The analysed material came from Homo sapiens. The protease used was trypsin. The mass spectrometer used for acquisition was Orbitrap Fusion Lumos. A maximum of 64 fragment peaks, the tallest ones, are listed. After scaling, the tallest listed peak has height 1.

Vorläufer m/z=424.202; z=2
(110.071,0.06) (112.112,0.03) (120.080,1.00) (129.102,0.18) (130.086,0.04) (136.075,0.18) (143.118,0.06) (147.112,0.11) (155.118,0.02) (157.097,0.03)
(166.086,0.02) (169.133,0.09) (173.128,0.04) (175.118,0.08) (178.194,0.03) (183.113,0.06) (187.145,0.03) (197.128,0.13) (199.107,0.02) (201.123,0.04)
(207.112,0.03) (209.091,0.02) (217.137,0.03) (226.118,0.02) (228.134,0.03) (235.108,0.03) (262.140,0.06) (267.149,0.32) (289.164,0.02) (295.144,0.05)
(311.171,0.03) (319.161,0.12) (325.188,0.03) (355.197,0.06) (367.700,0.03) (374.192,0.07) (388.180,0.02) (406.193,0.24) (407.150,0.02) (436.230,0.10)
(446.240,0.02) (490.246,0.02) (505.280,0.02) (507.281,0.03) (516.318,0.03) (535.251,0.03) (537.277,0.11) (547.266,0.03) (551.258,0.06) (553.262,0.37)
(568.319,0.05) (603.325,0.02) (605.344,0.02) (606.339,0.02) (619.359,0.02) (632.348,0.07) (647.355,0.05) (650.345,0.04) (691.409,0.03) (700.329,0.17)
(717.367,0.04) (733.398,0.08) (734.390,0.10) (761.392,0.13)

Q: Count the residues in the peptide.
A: Peptide length = 7 residues.

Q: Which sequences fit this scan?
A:
1. FFFSGDK | 99%

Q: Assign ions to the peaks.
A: 120.08 imm(F), 129.10 y1-H2O, 130.09 y1-NH3, 147.11 y1, 207.11 internal-FS-CO, 235.11 internal-FS, 262.14 y2, 267.15 a2, 295.14 b2, 319.16 y3, 388.18 y4-H2O, 406.19 y4, 535.25 y5-H2O, 553.26 y5, 700.33 y6